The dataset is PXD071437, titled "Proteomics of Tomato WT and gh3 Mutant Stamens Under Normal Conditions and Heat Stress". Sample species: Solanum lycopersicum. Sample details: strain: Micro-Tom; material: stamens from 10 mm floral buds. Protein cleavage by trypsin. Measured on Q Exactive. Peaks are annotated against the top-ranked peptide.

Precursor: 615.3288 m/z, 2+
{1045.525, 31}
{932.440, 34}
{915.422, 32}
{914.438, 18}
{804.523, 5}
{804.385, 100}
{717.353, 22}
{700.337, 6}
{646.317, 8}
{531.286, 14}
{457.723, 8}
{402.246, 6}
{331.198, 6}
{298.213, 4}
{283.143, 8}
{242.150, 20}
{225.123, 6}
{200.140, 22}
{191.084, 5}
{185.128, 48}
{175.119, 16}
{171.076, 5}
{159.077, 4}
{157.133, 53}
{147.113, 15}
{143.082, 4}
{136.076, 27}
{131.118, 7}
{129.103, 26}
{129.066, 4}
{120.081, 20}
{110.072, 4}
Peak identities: y1 = 175.119, y3 = 402.246, y4 = 531.286, y5 = 646.317, y6 = 717.353, y7 = 804.385, y8 = 932.440, y9 = 1045.525, b2 = 185.128, b3 = 298.213, y8-H2O = 914.438, y8-NH3 = 915.422, y8-H2O++ = 457.723, a2 = 157.133, SA internal = 159.077, LQ internal = 242.150
Best hit: AILQSADEQVR
P(correct): 0.99
Modified residues: none
Chemical formula: C51H88N16O19
Monoisotopic mass: 1228.6412 Da
Share of listed intensity explained: 71%
Bonds covered: 8 of 10
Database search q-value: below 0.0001
Species: Solanum lycopersicum
Neutral mass: 1228.643 Da
Order not shown by the fragments: A1-I2, Q9-V10